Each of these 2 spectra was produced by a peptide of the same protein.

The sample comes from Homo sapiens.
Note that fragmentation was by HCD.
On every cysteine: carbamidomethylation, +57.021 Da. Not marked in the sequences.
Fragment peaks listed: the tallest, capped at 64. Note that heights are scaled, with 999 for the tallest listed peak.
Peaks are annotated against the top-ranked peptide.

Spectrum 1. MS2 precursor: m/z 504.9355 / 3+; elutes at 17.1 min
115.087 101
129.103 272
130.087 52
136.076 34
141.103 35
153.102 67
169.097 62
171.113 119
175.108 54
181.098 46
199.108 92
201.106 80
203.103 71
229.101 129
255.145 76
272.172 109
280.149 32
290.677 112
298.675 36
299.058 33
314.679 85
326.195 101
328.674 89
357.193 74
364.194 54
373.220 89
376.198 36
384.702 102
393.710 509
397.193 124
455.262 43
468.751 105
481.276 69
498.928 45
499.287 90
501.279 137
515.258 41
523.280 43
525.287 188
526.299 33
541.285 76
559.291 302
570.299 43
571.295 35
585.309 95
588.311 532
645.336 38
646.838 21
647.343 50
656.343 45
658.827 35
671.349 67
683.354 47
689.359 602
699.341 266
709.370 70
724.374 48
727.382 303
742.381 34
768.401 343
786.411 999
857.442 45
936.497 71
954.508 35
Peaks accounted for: y2 +PR (272.172) | y3 +T (373.220) | y4 +Q (501.279) | y5 +S (588.311) | y6 +T (689.359) | y7 +P (786.411) | y7(2+) (393.710) | y8 +A (857.442) | y9 +P (954.508) | b2 +TT (203.103) | b5 +KPM (559.291) | b5(2+) (280.149) | b6 +P (656.343) | b6(2+) (328.674) | b7 +A (727.382) | b7(2+) (364.194) | y2-NH3 (255.145) | y5-H2O (570.299) | y6-H2O (671.349) | y7-H2O (768.401) | y7-H2O(2+) (384.702) | y9-H2O (936.497) | y9-H2O(2+) (468.751) | y12-H2O(2+) (646.838) | b5-H2O (541.285) | b7-H2O (709.370) | a2 (175.108) | precursor-H2O(3+) (498.928) | int PA-CO (141.103) | int PA (169.097) | int PT-CO (171.113) | int PT-H2O (181.098) | int PT (199.108) | int PM-CO (201.106) | int PM (229.101) | int KPM (357.193) | int PMPA (397.193)
Top hit: TTKPMPAPTSQTPR [confident, 99%]

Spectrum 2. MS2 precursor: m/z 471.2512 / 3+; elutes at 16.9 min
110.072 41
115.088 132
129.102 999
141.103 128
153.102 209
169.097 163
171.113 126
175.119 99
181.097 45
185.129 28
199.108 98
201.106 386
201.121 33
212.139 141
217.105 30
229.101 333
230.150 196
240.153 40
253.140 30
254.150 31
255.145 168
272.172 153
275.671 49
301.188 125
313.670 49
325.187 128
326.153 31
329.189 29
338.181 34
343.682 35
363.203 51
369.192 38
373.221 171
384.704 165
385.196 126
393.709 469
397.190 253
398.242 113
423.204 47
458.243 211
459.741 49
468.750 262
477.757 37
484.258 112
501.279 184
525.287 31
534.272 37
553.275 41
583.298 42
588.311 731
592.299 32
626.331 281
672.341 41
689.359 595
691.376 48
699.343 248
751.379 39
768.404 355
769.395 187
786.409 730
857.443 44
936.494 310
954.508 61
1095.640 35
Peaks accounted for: y1 +R (175.119) | y2 +P (272.172) | y3 +T (373.221) | y4 +Q (501.279) | y5 +S (588.311) | y6 +T (689.359) | y7 +P (786.409) | y7(2+) (393.709) | y8 +A (857.443) | y9 +P (954.508) | y9(2+) (477.757) | b2 +TK (230.150) | b4 +PM (458.243) | b6 +PA (626.331) | b6(2+) (313.670) | y2-NH3 (255.145) | y7-H2O (768.404) | y7-H2O(2+) (384.704) | y7-NH3(2+) (385.196) | y9-H2O (936.494) | y9-H2O(2+) (468.750) | y10-H2O(2+) (534.272) | b2-H2O (212.139) | int PA-CO (141.103) | int PA (169.097) | int PT-CO (171.113) | int PT-H2O (181.097) | int PT (199.108) | int PM-CO (201.106) | int PM (229.101) | int PMP (326.153) | int PMPA (397.190)
Top hit: TKPMPAPTSQTPR [confident, 98%]

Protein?
Ly6/PLAUR domain-containing protein 3 (LYPD3, O95274).

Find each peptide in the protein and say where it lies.
TTKPMPAPTSQTPR (268-281), TKPMPAPTSQTPR (269-281).

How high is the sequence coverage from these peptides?
Of the 346 residues in the protein, the peptides cover 14, or 4%.